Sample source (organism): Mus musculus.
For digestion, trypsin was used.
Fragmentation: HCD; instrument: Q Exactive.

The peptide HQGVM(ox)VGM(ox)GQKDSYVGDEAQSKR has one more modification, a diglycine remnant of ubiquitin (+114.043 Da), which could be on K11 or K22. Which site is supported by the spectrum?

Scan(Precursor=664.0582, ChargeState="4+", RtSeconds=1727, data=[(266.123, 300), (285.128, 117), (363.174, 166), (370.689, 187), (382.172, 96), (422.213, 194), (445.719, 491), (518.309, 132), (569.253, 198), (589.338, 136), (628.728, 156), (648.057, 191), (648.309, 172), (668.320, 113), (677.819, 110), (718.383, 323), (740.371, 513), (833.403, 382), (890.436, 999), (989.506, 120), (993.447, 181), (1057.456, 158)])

K11 accounts for y8++ at 445.719, y7+ at 833.403 and y8+ at 890.436, which K22 cannot do. The modified residue is K11: HQGVM(ox)VGM(ox)GQK(gg)DSYVGDEAQSKR.

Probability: 0.99
Interpreted peaks:
mz,ion
266.123,b2+
285.128,b5++
363.174,b7++
422.213,b4+
445.719,y8++
518.309,y4+
569.253,b5+
589.338,y5+
648.057,parent-CH4SO++++
648.309,parent-CH4SO++++ 13C
668.320,b6+
677.819,y12++
718.383,y6+
833.403,y7+
890.436,y8+
989.506,y9+
993.447,y17++
1057.456,b10+